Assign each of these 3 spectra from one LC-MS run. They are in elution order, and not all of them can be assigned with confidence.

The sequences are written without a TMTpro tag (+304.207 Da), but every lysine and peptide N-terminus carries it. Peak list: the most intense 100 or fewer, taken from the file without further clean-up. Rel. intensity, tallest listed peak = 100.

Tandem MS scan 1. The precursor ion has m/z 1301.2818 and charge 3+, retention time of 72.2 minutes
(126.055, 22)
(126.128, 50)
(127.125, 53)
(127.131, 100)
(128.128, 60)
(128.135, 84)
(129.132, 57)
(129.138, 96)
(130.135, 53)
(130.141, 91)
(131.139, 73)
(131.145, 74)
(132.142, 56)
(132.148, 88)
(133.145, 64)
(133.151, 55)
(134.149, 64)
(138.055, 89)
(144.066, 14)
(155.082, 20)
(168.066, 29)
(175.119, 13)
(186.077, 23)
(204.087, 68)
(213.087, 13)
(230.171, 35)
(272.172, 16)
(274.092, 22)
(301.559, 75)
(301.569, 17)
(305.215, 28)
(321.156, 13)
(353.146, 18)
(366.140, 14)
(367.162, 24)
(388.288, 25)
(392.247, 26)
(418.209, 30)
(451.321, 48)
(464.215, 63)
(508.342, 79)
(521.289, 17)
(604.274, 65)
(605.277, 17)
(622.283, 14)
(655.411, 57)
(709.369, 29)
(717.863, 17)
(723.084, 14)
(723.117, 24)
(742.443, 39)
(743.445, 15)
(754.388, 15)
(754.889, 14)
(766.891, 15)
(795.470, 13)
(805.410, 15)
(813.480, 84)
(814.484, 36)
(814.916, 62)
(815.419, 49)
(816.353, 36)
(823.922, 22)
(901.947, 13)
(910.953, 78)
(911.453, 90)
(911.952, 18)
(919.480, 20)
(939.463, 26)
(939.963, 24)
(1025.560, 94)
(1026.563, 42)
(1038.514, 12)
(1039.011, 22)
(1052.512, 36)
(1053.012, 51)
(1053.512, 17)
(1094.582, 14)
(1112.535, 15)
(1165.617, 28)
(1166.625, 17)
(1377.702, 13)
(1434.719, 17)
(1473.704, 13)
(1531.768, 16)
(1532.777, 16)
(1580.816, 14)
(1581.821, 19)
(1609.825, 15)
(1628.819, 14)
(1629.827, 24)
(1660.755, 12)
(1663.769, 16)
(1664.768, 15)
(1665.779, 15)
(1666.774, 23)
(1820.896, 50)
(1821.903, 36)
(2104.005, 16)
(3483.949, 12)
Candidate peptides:
1. SSTEARPGTSTAGTPDGPEAPPGPDAS[Phospho]PDASFGK at M+1 (0.90)
Ion assignments:
reporter ion 126.128
reporter ion 127.125
reporter ion 127.131
reporter ion 128.128
reporter ion 128.135
reporter ion 129.132
reporter ion 129.138
reporter ion 130.135
reporter ion 130.141
reporter ion 131.139
reporter ion 131.145
reporter ion 132.142
reporter ion 132.148
reporter ion 133.145
reporter ion 133.151
reporter ion 134.149
int. PG 155.082
int. PD 213.087
whole tag 305.215
int. PDGP 367.162
b1 392.247
y1 451.321
int. PPGPD 464.215
y2 508.342
y3 655.411
b4 709.369
y12-H3PO4^2+ 717.863
y4 742.443
y4 isotope 743.445
b13^2+ 754.388
b13^2+ isotope 754.889
y5-H2O 795.470
y5 813.480
y5 isotope 814.484
y14-H3PO4^2+ 814.916
y14-H3PO4^2+ isotope 815.419
b16-H2O^2+ 901.947
b16^2+ 910.953
b16^2+ isotope 911.453
b16^2+ 2nd isotope 911.952
b6-NH3 919.480
b17^2+ 939.463
b17^2+ isotope 939.963
y7 1025.560
y7 isotope 1026.563
b19^2+ 1052.512
b19^2+ isotope 1053.012
b19^2+ 2nd isotope 1053.512
y8-H3PO4 1094.582
y9-H3PO4 1165.617
y9-H3PO4 isotope 1166.625
y11-H3PO4 1377.702
y12-H3PO4 1434.719
y13-H3PO4 1531.768
y13-H3PO4 isotope 1532.777
y14-H3PO4 1628.819
y14-H3PO4 isotope 1629.827
b16 1820.896
b16 isotope 1821.903
b19 2104.005

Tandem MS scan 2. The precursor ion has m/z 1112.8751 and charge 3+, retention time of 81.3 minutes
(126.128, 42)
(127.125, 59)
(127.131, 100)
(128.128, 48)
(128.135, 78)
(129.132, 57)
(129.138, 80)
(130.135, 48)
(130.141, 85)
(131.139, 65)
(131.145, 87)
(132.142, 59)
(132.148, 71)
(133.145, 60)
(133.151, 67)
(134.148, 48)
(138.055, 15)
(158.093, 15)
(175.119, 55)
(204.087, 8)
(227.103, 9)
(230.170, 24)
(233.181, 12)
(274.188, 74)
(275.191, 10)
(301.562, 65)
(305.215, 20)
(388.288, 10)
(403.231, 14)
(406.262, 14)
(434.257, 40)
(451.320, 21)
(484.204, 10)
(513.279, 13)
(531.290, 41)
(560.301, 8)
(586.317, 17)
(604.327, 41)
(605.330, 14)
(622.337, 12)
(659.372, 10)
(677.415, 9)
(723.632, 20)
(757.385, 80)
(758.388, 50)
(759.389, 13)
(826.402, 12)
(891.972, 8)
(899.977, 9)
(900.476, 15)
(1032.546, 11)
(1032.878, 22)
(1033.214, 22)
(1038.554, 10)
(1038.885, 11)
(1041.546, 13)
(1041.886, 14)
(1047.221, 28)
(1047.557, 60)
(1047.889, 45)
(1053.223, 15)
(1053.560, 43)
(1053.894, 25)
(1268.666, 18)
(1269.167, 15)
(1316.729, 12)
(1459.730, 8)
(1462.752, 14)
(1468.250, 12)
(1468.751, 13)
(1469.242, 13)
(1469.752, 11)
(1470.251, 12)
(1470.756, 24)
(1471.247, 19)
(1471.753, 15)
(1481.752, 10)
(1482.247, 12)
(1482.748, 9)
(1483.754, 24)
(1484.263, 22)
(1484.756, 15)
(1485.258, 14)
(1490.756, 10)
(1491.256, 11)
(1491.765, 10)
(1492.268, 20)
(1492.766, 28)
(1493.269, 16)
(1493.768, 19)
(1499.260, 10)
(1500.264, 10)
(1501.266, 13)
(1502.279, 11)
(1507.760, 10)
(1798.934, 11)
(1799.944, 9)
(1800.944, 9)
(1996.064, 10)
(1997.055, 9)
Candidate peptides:
1. ETSPT[Phospho]RGEPVPAWEGKS[Phospho]PEQEVR at M+2 (0.80)
2. ETS[Phospho]PTRGEPVPAWEGKS[Phospho]PEQEVR at M+2 (0.20)
Localization is not certain.
Ion assignments, assuming the first:
reporter ion 126.128
reporter ion 127.125
reporter ion 127.131
reporter ion 128.128
reporter ion 128.135
reporter ion 129.132
reporter ion 129.138
reporter ion 130.135
reporter ion 130.141
reporter ion 131.139
reporter ion 131.145
reporter ion 132.142
reporter ion 132.148
reporter ion 133.145
reporter ion 133.151
reporter ion 134.148
y1-NH3 158.093
y1 175.119
y2 274.188
y2 isotope 275.191
whole tag 305.215
y3 403.231
a1 406.262
b1 434.257
int. PEQE 484.204
y4-H2O 513.279
y4 531.290
b3-H2O 604.327
b3-H2O isotope 605.330
b3 622.337
y6 757.385
y6 isotope 758.388
y6 2nd isotope 759.389
y7-H3PO4 826.402
y13-H3PO4^2+ 899.977
y13-H3PO4^2+ isotope 900.476
y13-H3PO4 1798.934
y13-H3PO4 isotope 1799.944
y13-H3PO4 2nd isotope 1800.944

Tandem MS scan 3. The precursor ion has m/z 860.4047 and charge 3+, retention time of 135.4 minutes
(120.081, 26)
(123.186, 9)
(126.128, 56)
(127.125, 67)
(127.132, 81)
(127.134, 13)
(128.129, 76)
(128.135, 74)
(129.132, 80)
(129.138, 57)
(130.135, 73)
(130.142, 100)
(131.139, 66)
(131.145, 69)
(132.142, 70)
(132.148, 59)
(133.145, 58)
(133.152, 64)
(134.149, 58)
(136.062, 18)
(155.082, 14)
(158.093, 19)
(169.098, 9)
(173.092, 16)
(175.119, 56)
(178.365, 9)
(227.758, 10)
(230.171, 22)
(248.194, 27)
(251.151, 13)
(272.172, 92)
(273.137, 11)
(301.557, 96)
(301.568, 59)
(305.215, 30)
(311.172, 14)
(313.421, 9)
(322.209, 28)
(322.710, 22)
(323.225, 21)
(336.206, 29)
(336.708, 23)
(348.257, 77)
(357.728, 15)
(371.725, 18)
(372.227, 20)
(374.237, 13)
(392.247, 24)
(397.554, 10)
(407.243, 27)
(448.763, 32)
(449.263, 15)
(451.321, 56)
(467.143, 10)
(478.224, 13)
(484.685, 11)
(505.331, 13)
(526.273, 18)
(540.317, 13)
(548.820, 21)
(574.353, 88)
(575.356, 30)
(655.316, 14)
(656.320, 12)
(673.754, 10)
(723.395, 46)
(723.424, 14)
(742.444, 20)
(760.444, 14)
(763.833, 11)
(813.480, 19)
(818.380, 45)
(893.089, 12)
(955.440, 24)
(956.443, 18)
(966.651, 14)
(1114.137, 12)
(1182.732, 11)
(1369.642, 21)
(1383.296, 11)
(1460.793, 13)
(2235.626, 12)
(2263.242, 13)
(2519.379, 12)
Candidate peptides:
1. SLS[Phospho]PAATVTAELHYEQGS[Phospho]PR at M+1 (0.95)
Ion assignments:
reporter ion 126.128
reporter ion 127.125
reporter ion 127.132
reporter ion 127.134
reporter ion 128.129
reporter ion 128.135
reporter ion 129.132
reporter ion 129.138
reporter ion 130.135
reporter ion 130.142
reporter ion 131.139
reporter ion 131.145
reporter ion 132.142
reporter ion 132.148
reporter ion 133.145
reporter ion 133.152
reporter ion 134.149
y1-NH3 158.093
y1 175.119
y2 272.172
whole tag 305.215
b1 392.247
y8-H3PO4^2+ 478.224
b2 505.331
y5-H3PO4 526.273
b3-H3PO4 574.353
b3-H3PO4 isotope 575.356
y6-H3PO4 655.316
y6-H3PO4 isotope 656.320
b5-H3PO4 742.444
b6-H3PO4 813.480
y7-H3PO4 818.380
y8-H3PO4 955.440
y8-H3PO4 isotope 956.443
y12-H3PO4 1369.642

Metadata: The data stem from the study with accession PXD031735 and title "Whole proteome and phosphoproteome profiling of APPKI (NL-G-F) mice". This sample is of Mus musculus origin. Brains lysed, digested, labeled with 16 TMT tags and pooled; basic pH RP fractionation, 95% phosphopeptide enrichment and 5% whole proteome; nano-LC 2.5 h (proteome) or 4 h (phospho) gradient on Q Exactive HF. Sample details: material: brain. Proteins were cut into peptides with trypsin. The peptide ions were fragmented by HCD; the mass spectrometer was Q Exactive HF.